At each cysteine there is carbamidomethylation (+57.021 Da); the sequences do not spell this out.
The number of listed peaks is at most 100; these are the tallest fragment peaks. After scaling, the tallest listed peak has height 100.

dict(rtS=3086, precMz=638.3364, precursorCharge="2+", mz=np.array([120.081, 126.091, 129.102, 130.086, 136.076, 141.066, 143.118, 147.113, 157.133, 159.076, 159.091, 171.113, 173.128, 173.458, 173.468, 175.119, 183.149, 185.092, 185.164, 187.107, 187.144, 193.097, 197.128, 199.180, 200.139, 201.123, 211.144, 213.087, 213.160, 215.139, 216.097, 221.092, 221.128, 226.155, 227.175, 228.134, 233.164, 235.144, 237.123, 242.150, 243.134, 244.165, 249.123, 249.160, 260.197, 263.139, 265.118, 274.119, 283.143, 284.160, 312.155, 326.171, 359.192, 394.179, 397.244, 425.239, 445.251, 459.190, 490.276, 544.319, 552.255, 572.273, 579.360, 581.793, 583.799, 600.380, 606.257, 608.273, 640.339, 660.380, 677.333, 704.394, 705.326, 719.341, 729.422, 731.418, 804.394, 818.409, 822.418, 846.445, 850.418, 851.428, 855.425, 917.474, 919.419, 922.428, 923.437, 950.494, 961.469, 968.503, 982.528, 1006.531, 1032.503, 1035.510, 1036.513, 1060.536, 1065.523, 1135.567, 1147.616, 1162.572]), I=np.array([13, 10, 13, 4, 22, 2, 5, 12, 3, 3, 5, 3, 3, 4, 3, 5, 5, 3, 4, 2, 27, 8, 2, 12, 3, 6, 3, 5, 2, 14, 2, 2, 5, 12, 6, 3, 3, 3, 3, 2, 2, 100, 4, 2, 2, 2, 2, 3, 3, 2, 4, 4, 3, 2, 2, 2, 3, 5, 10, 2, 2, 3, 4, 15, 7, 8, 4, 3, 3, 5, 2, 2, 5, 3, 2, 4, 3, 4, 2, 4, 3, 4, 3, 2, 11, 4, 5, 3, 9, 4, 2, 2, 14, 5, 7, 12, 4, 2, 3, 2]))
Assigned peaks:
mz,ion
147.113,y1
244.165,y2
359.192,y3
704.394,y6
851.428,y7
950.494,y8
1065.523,y9
1162.572,y10
581.793,y10^2
211.144,b2
326.171,b3
425.239,b4
572.273,b5
719.341,b6
818.409,b7
917.474,b8
1032.503,b9
129.102,y1-18
130.086,y1-17
226.155,y2-18
968.503,b9-64
183.149,a2
397.244,a4
312.155,int PDV
394.179,int VM(+15.99)F
459.190,int PDVM(+15.99)
606.257,int PDVM(+15.99)F
705.326,int PDVM(+15.99)FV
120.081,Imm-F
Assignment: IPDVM(+15.99)FVVDPK 99%
PTMs: oxidation on M5 | Elemental formula: C59H94N12O17S | Monoisotopic mass: 1274.6581 Da | Precursor mass error: +0.1 ppm | Matched intensity: 43% | Observed mass: 1274.658 Da | Order taken from the database: none

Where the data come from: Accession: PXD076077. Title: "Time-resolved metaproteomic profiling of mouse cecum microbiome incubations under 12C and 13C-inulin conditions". The peptides come from proteins digested with trypsin. Mass spectrometer Orbitrap Fusion, fragmentation HCD.